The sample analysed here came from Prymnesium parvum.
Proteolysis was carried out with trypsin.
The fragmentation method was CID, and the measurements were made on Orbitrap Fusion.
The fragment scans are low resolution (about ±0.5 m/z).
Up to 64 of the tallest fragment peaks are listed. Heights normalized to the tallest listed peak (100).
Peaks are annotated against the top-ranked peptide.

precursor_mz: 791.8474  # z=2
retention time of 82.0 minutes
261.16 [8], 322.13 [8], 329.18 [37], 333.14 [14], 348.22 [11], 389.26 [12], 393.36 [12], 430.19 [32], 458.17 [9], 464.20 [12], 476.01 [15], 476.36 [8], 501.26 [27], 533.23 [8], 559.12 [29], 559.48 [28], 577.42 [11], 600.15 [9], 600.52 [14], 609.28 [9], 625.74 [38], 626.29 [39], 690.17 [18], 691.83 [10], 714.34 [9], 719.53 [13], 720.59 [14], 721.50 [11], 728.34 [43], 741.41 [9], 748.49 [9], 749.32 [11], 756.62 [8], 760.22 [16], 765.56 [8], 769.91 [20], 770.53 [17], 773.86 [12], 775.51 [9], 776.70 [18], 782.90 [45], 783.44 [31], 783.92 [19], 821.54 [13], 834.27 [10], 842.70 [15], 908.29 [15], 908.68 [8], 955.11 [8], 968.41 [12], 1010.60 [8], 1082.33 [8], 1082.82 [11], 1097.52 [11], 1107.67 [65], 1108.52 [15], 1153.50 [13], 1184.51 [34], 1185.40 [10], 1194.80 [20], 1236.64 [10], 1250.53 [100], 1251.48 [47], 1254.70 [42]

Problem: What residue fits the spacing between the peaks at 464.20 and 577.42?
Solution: Observed 113.22, residue mass 113.08, matched to leucine or isoleucine (L/I).

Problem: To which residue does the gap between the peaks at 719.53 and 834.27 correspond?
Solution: They sit 114.74 apart, and that matches aspartate (D) (residue mass 115.03).

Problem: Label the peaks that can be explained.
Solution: 322.13 y(2) +FR, 393.36 y(3) +A, 464.20 y(4) +A, 577.42 y(5) +L, 749.32 y(7) +GD, 1153.50 y(10) +C[+57.0215]ED, 1250.53 y(11) +P, 625.74 y(11)(2+), 333.14 b(3) +FGQ, 430.19 b(4) +P, 719.53 b(6) +C[+57.0215]E, 834.27 b(7) +D, 559.48 y(5)-H2O, 782.90 parent-H2O(2+), 1251.48 y(11) iso1

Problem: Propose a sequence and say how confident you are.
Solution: FGQPC[+57.0215]EDGDLAAFR
Confidence: very strong, 99%
Next best: none found

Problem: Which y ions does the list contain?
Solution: y2, y3, y4, y5, y7, y10 and y11.

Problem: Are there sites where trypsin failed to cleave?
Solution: None present.

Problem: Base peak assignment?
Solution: m/z 1250.53 = y(11); the last 11 residues (PCEDGDLAAFR), charge 1+.

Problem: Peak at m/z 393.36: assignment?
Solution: The peak at m/z 393.36 is y(3): the last 3 residues (AFR), charge 1+.